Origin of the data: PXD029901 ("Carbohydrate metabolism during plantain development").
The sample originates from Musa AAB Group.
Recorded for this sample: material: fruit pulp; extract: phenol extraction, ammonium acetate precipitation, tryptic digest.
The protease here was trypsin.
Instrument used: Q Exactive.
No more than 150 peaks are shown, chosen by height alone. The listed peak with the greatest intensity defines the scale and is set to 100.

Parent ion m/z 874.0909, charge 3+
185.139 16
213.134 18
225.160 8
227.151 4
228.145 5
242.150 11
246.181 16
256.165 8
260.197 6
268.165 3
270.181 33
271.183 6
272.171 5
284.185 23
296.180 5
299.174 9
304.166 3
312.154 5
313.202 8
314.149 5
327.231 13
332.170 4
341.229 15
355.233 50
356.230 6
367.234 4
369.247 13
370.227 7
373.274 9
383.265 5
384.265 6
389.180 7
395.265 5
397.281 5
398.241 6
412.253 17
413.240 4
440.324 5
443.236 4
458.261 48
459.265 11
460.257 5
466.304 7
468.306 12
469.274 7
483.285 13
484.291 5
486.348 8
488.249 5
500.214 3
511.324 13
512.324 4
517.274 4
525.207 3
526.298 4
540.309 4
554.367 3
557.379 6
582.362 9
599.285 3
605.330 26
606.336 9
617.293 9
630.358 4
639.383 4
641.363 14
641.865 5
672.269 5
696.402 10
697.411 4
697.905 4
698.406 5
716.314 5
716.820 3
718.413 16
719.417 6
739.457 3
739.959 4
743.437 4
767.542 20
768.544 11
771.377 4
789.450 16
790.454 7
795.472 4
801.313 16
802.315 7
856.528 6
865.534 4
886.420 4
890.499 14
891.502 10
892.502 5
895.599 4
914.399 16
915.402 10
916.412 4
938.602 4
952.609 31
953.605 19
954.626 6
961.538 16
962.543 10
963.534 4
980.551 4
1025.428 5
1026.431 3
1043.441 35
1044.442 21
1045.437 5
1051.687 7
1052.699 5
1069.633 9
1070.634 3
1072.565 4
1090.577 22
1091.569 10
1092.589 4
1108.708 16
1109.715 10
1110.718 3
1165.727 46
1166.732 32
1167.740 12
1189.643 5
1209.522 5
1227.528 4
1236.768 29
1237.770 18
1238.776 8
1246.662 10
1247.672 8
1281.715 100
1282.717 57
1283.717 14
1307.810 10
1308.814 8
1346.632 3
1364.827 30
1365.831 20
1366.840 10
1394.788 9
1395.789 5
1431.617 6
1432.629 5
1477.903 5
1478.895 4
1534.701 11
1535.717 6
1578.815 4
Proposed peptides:
1. GDHTNFEIEPSFGVEATALFPDVK, probability 0.99
Molecular formula: C119H174N28O39; Precursor error: +0.6 ppm; From protein: (wild Malaysian banana) hypothetical protein (GSMUA_70990.1, A0A804I3E2); Residues: 277-300
What each peak is:
ion	m/z
y2	246.181
internal FGV	304.166
internal PDV	312.154
internal PSFG	389.180
y4	458.261
y4 13C	459.265
internal PSFGV	488.249
b5	525.207
y5	605.330
y5 13C	606.336
internal PSFGVE	617.293
b6	672.269
b13++	716.314
b13++ 13C	716.820
y6	718.413
y6 13C	719.417
y7	789.450
y7 13C	790.454
b7	801.313
b7 13C	802.315
y8	890.499
y8 13C	891.502
y8 13C2	892.502
b8	914.399
b8 13C	915.402
b8 13C2	916.412
y9	961.538
y9 13C	962.543
b9-H2O	1025.428
b9-H2O 13C	1026.431
b9	1043.441
b9 13C	1044.442
b9 13C2	1045.437
y10-H2O	1072.565
y10	1090.577
y11	1189.643
b11-H2O	1209.522
b11	1227.528
y12	1246.662
y12 13C	1247.672
b13	1431.617
b13 13C	1432.629